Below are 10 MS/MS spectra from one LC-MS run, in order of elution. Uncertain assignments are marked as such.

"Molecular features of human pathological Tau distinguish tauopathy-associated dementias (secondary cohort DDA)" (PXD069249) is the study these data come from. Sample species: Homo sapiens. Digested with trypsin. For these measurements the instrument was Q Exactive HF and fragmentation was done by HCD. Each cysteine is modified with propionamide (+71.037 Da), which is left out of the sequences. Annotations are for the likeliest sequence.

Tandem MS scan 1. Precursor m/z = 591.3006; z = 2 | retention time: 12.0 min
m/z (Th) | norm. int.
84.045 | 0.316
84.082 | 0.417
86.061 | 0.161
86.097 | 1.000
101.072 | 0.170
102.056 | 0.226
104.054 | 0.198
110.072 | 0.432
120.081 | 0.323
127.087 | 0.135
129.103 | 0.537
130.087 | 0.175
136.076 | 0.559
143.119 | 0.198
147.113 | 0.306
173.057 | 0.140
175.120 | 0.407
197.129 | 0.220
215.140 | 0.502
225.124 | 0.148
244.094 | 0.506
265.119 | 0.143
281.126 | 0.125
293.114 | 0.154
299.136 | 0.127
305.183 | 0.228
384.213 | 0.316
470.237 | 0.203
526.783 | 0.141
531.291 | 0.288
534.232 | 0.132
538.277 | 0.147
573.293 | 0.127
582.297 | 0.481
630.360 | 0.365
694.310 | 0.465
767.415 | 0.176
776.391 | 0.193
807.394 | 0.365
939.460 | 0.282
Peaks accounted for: 86.097 is immonium L/I | 244.094 is int T[Formyl]N | 215.140 is a2+ | 582.297 is parent-H2O++ | 110.072 is immonium H | 175.120 is y1+ | 630.360 is y5+ | 84.045 is immonium E-H2O | 384.213 is y6++ | 531.291 is y4+ | 939.460 is y8+ | 102.056 is a1+ | 470.237 is y8++ | 767.415 is y6+ | 225.124 is b2-H2O+ | 526.783 is y9++ | 173.057 is int GD | 534.232 is b5-H2O+
Candidates, best first:
- ELGDHVT[Formyl]NLR 0.85
Error: +2.5 ppm; Backbone bonds with an ion: 6 of 9; Organism: Homo sapiens

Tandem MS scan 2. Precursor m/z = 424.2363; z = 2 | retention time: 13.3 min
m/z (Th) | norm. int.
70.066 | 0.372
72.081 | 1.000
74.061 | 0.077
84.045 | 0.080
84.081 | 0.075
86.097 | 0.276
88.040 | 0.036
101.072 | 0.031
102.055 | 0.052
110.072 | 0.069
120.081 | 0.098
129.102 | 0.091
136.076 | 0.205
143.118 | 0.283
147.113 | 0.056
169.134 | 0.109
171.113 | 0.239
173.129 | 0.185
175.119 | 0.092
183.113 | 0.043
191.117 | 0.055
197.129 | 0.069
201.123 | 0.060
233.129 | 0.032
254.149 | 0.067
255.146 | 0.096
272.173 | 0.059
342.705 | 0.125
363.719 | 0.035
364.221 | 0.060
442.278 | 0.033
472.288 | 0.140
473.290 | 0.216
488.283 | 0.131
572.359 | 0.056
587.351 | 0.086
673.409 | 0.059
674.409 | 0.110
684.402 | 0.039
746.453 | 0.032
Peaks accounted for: 72.081 is immonium V | 70.066 is immonium P | 86.097 is immonium L/I | 136.076 is immonium Y | 488.283 is y4+ | 342.705 is y6++ | 169.134 is int PV-CO | 175.119 is y1+ | 587.351 is y5+ | 197.129 is int PV | 684.402 is y6+ | 233.129 is a2+
Candidates, best first:
- YPVLT[Formyl]AR 0.60

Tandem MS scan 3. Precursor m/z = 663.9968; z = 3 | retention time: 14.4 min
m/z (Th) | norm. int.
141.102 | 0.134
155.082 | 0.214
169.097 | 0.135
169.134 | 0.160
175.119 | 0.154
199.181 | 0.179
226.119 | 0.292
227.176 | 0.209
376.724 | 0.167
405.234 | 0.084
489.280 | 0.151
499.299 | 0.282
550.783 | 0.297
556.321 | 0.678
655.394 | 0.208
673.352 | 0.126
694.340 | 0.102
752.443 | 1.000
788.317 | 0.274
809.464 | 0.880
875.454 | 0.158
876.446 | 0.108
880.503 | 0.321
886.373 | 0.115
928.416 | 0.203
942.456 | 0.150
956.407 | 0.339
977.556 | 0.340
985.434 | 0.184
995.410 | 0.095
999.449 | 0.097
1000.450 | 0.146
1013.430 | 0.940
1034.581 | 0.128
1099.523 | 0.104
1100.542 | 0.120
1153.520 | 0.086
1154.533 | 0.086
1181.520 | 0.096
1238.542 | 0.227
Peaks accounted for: 752.443 is y8+ | 1013.430 is b11+ | 809.464 is y9+ | 556.321 is y6+ | 977.556 is y11+ | 956.407 is b10+ | 880.503 is y10+ | 226.119 is int GPA | 499.299 is y5+ | 788.317 is b8+ | 1238.542 is b14+ | 155.082 is int GP | 655.394 is y7+ | 928.416 is a10+ | 985.434 is a11+ | 376.724 is y8++ | 175.119 is y1+ | 489.280 is y11++ | 169.097 is int PA | 141.102 is int PA-CO | 1034.581 is y12+ | 1181.520 is b13+ | 995.410 is b11-H2O+ | 1153.520 is a13+ | 1154.533 is a13+ iso1 | 405.234 is y9++
Candidates, best first:
- S[Formyl]GDRGETGPAGPAGPVGPVGAR 0.25
- SGDRGET[Formyl]GPAGPAGPVGPVGAR 0.10
Too few site-determining ions to place the modification firmly.

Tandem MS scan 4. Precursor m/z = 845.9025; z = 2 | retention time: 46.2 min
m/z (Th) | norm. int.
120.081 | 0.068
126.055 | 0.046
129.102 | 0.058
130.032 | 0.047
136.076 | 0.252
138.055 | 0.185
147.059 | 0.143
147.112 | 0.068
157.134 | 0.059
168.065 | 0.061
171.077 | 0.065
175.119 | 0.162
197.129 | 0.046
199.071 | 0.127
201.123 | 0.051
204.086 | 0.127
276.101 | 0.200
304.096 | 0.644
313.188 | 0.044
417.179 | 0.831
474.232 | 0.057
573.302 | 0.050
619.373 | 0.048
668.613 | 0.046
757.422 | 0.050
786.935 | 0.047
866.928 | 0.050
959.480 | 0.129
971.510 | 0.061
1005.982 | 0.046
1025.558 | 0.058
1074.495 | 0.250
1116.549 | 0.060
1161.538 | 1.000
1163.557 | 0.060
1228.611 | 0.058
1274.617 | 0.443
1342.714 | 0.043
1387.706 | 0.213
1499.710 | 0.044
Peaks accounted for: 1161.538 is y11+ | 417.179 is b3+ | 304.096 is b2+ | 1274.617 is y12+ | 1074.495 is y10+ | 1387.706 is y13+ | 276.101 is a2+ | 175.119 is y1+ | 147.059 is a1+ | 959.480 is y9+ | 474.232 is y4+ | 201.123 is int LS | 757.422 is y7+ | 573.302 is y5+ | 1499.710 is y14-NH3+
Candidates, best first:
- CELLSDDSLAVS[Formyl]SPR 0.45
- CELLSDDSLAVSS[Formyl]PR 0.45
Too few site-determining ions to place the modification firmly.
Organism: Homo sapiens

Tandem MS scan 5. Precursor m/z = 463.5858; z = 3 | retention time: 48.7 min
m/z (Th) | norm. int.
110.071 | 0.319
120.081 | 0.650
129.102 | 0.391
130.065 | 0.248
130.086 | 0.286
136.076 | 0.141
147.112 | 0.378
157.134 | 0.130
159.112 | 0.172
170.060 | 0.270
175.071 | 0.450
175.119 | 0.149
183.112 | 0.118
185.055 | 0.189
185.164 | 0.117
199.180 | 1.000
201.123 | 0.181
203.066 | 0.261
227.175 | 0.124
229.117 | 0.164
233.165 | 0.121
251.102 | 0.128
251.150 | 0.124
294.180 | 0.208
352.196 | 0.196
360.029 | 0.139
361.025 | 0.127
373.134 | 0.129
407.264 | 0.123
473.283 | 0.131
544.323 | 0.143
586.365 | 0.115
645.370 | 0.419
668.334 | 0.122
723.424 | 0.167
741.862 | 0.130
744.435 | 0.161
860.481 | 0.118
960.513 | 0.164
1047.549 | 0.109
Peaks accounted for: 199.180 is a2+ | 120.081 is immonium F | 175.071 is int DS-CO | 645.370 is y5+ | 129.102 is y1-H2O+ | 147.112 is y1+ | 110.071 is immonium H | 130.086 is y1-NH3+ | 203.066 is int DS | 294.180 is y2+ | 352.196 is int THL | 185.055 is int DS-H2O | 201.123 is int TV | 960.513 is y8+ | 229.117 is int LD | 744.435 is y6+ | 544.323 is y4+ | 251.150 is int HL | 227.175 is b2+ | 407.264 is y3+ | 183.112 is int TV-H2O | 1047.549 is y9+
Candidates, best first:
- LLDSS[Formyl]TVTHLFK 0.55
- LLDSST[Formyl]VTHLFK 0.25
- LLDS[Formyl]STVTHLFK 0.05
Too few site-determining ions to place the modification firmly.
Organism: Homo sapiens

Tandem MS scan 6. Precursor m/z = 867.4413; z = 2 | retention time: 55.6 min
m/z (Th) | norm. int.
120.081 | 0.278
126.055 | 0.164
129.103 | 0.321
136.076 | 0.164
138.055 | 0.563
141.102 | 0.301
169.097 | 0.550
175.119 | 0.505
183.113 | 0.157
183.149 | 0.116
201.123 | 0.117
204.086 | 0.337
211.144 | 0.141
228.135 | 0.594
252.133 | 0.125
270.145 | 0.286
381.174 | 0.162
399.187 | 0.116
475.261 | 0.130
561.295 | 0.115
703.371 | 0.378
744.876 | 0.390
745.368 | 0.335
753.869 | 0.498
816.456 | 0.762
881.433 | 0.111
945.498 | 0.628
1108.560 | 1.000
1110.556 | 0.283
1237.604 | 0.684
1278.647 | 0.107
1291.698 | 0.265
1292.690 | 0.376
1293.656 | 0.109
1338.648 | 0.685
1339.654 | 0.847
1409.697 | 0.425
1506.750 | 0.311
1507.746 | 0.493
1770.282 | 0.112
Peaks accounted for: 1108.560 is y9+ | 1339.654 is y11+ iso1 | 816.456 is y7+ | 1338.648 is y11+ | 1237.604 is y10+ | 945.498 is y8+ | 228.135 is b2+ | 169.097 is int PA | 175.119 is y1+ | 753.869 is y13++ | 1507.746 is y13+ iso1 | 1409.697 is y12+ | 744.876 is y13-H2O++ | 703.371 is y6+ | 745.368 is y13-NH3++ | 1506.750 is y13+ | 141.102 is int PA-CO | 270.145 is int PAT | 136.076 is immonium Y | 475.261 is y4+ | 252.133 is int PAT-H2O | 399.187 is int PATE
Candidates, best first:
- LNPATEYEIS[Formyl]LNSVR 0.85
Error: +2.8 ppm; Backbone bonds with an ion: 10 of 14; Organism: Homo sapiens

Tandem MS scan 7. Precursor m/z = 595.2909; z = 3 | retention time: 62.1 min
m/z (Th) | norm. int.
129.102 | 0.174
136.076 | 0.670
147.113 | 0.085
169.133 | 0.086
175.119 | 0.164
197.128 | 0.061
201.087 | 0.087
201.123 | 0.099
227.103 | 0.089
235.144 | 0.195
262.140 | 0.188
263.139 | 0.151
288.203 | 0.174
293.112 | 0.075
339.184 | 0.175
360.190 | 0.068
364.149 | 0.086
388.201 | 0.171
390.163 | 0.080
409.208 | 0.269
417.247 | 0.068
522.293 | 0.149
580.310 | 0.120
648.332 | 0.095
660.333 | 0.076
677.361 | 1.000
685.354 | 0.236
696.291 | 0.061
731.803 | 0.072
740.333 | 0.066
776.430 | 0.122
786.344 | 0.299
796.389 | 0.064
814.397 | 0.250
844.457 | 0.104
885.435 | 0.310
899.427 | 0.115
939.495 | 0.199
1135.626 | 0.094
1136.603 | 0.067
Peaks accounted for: 136.076 is immonium Y | 885.435 is y7+ | 786.344 is b8+ | 409.208 is y3+ | 814.397 is y6+ | 685.354 is y5+ | 262.140 is y2+ | 129.102 is y1-H2O+ | 388.201 is b4+ | 522.293 is y4+ | 899.427 is b9+ | 227.103 is int PE | 201.087 is int AE | 364.149 is int AEY | 147.113 is y1+ | 293.112 is int EY | 796.389 is y6-H2O+
Candidates, best first:
- KMGAPES[Formyl]GLAEYLFDK 0.85
Error: +0.6 ppm; Backbone bonds with an ion: 9 of 15; Organism: Homo sapiens

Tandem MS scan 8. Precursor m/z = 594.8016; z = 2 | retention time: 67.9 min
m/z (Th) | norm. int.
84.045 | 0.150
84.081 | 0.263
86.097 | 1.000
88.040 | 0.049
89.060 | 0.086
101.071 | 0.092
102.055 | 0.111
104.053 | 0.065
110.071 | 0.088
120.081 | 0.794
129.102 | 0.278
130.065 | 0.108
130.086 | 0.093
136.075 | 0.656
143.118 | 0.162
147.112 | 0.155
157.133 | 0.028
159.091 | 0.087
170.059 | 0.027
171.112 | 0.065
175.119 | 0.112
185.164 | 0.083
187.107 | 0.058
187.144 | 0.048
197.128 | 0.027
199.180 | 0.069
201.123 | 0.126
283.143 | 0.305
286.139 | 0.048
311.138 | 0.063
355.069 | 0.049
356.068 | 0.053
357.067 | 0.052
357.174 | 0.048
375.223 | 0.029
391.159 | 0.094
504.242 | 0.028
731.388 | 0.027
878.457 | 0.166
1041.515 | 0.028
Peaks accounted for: 86.097 is immonium L/I | 120.081 is immonium F | 136.075 is immonium Y | 283.143 is a2+ | 129.102 is y1-H2O+ | 84.081 is immonium K-NH3 | 878.457 is y7+ | 147.112 is y1+ | 84.045 is immonium E-H2O | 102.055 is immonium E | 391.159 is int FEN | 130.086 is y1-NH3+ | 311.138 is b2+ | 357.174 is int ENL | 375.223 is y3+ | 504.242 is int FENL | 1041.515 is y8+ | 731.388 is y6+
Candidates, best first:
- FYFENLLS[Formyl]K 0.75

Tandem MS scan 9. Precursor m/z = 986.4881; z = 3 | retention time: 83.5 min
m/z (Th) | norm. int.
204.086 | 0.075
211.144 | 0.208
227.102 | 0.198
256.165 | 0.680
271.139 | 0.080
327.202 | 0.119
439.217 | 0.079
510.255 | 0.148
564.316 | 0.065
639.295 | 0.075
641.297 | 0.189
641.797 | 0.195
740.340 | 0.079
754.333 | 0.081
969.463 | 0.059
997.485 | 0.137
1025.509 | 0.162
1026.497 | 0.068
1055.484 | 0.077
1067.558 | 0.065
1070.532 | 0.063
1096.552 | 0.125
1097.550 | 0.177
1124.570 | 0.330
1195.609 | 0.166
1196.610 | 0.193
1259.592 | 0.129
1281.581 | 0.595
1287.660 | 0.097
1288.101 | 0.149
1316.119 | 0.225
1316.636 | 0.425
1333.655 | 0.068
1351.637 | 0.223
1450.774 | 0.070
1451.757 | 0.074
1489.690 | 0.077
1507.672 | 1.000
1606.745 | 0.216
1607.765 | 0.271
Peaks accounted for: 1507.672 is y13+ | 256.165 is b3+ | 1281.581 is y11+ | 1316.119 is y24++ | 1351.637 is y25++ | 1606.745 is y14+ | 227.102 is int PE | 641.797 is y11++ iso1 | 641.297 is y11++ | 1097.550 is b12-H2O+ | 510.255 is y4+ | 327.202 is b4+ | 754.333 is y13++ | 740.340 is y6+ | 439.217 is y3+ | 1055.484 is y9+ | 639.295 is y5+ | 1450.774 is b15+
Candidates, best first:
- AALAGGTTMIIDHVVPEPES[Formyl]SLTEAYEK 0.20
- AALAGGTTMIIDHVVPEPESS[Formyl]LTEAYEK 0.20
Too few site-determining ions to place the modification firmly.

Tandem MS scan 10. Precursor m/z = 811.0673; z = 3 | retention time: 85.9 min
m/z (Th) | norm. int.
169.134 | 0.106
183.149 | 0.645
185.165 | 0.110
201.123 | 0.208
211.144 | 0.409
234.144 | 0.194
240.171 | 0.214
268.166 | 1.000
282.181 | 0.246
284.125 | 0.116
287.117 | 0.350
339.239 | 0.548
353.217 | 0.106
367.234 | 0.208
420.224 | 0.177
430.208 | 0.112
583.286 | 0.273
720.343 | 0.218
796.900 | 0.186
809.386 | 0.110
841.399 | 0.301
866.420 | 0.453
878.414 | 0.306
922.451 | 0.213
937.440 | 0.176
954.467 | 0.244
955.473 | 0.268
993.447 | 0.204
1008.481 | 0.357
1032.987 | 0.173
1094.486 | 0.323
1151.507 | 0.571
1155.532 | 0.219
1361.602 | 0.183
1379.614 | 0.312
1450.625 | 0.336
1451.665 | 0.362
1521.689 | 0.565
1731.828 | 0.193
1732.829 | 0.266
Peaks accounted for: 268.166 is b3+ | 183.149 is int PL-CO | 1151.507 is y10+ | 1521.689 is y14+ | 339.239 is a4+ | 866.420 is y16++ | 211.144 is int PL | 1094.486 is y9+ | 1379.614 is y12+ | 878.414 is y7+ | 583.286 is y4+ | 1732.829 is y16+ iso1 | 282.181 is int PIA | 720.343 is y5+ | 240.171 is a3+ | 367.234 is b4+ | 993.447 is y8+ | 234.144 is y2+ | 1731.828 is y16+ | 1361.602 is y12-H2O+ | 420.224 is y3+ | 1032.987 is y19++ | 284.125 is int GEP | 809.386 is y15-NH3++ | 353.217 is int PIAA
Candidates, best first:
- GPLVFGEPIAAS[Formyl]LGTDGTHYWSK 0.85
Error: -2.3 ppm; Backbone bonds with an ion: 13 of 22; Organism: Homo sapiens